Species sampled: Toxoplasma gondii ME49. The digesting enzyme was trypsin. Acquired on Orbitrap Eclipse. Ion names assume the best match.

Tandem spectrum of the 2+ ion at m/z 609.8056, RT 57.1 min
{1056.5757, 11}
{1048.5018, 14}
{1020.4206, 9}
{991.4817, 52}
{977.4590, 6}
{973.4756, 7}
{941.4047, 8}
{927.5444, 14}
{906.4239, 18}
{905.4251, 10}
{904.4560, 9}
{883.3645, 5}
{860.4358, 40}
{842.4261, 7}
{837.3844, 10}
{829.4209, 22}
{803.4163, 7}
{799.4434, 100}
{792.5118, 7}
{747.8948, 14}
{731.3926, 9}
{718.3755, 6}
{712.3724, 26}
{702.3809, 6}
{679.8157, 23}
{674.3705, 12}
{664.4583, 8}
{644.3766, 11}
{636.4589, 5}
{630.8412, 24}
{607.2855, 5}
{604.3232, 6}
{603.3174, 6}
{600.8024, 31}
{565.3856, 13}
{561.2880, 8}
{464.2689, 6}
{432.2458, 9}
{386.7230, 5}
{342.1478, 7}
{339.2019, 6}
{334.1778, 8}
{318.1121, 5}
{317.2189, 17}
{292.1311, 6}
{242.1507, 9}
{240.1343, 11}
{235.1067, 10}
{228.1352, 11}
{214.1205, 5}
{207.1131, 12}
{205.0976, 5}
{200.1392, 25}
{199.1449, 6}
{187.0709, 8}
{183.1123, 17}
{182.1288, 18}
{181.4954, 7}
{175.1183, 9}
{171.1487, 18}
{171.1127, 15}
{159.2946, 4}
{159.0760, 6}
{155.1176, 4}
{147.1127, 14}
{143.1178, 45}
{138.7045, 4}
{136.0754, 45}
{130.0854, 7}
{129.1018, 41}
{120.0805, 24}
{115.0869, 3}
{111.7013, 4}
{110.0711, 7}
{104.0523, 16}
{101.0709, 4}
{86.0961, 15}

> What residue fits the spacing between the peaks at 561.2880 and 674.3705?
The gap is 113.0825, which matches leucine or isoleucine (L/I), residue mass 113.0841.

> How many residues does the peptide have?
The peptide has 11 residues.

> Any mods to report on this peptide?
No, nothing to report.

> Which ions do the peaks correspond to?
y1 = 147.11, y3 = 317.22, y4 = 432.25, y5 = 561.29, y6 = 674.37, y7 = 803.42, y8 = 860.44, y9 = 991.48, b2 = 228.14, y1-H2O = 129.10, y1-NH3 = 130.09, y8-H2O = 842.43, y9-H2O = 973.48, b3-NH3 = 342.15, b9-H2O = 941.40, a1 = 101.07, a2 = 200.14, prec-H2O 2+ = 600.80, internal MGE = 318.11, imm(L/I) = 86.10, imm(M) = 104.05

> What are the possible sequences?
1. QVMGELEDGLK, probability 99%

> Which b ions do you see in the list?
b2.